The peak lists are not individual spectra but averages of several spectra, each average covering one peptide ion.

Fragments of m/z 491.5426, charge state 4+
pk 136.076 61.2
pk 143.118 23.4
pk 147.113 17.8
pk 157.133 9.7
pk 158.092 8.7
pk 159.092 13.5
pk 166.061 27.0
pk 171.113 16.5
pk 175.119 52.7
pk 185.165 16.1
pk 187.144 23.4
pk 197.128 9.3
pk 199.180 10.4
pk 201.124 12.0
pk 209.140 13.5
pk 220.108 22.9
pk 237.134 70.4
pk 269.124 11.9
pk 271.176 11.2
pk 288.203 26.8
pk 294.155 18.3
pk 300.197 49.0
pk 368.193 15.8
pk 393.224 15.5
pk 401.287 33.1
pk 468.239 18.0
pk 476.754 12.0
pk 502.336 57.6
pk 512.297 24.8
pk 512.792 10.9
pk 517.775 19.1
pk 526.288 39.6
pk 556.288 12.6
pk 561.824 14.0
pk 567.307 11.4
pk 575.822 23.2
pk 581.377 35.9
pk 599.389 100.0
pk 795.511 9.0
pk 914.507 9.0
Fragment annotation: 136.08 immonium Y; 158.09 y1-NH3; 175.12 y1; 209.14 a2; 237.13 b2; 269.12 PGN internal; 271.18 y2-NH3; 288.20 y2; 294.16 b3; 300.20 y5(2+); 368.19 PGNV internal; 393.22 b4; 401.29 y3; 468.24 b9-NH3(2+); 476.75 b9(2+); 502.34 y4; 517.78 b10-NH3(2+); 526.29 b10(2+); 556.29 b5; 567.31 b11-NH3(2+); 575.82 b11(2+); 581.38 y5-H2O; 599.39 y5; 795.51 y7-H2O
Proposed peptides:
- VHGVYKPGNVVLTPTILR (prob. 99%)
PTMs: none | Share of listed intensity explained: 74%

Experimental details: This one is from Escherichia coli. Ions fragmented via HCD.